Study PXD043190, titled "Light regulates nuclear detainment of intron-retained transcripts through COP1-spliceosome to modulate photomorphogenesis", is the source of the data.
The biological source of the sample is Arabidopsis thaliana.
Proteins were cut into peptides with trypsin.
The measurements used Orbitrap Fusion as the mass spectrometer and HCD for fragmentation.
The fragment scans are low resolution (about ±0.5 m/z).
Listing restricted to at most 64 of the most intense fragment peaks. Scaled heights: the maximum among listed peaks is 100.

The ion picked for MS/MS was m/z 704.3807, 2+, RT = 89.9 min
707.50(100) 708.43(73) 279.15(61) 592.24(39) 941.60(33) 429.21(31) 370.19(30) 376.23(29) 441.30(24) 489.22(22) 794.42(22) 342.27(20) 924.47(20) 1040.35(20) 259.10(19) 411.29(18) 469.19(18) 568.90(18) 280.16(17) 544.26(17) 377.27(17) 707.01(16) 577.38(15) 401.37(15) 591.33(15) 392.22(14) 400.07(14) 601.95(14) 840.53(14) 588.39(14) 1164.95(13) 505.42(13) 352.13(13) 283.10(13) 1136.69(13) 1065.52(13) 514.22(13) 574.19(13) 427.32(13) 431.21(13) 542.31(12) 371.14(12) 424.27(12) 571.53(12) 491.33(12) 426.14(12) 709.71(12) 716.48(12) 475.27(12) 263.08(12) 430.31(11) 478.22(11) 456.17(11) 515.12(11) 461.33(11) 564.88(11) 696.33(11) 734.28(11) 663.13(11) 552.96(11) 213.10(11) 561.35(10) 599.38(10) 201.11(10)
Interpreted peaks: {"y6": 707.50, "y2": 279.15, "y5-H2O": 592.24, "b3": 376.23, "b4": 489.22, "b5": 588.39, "y3": 426.14, "b2": 263.08, "a4": 461.33}
Best hit: FDLLVLPPSFPY
Confidence in the match: 99%
Runners-up: none found
PTMs: none
Formula: C72H102N12O17
Theoretical neutral mass: 1406.7486 Da
Mass error: -1.2 ppm
Matched intensity: 25%
Measured neutral mass: 1406.747 Da
Order not shown by the fragments: F1-D2, P7-S9, P11-Y12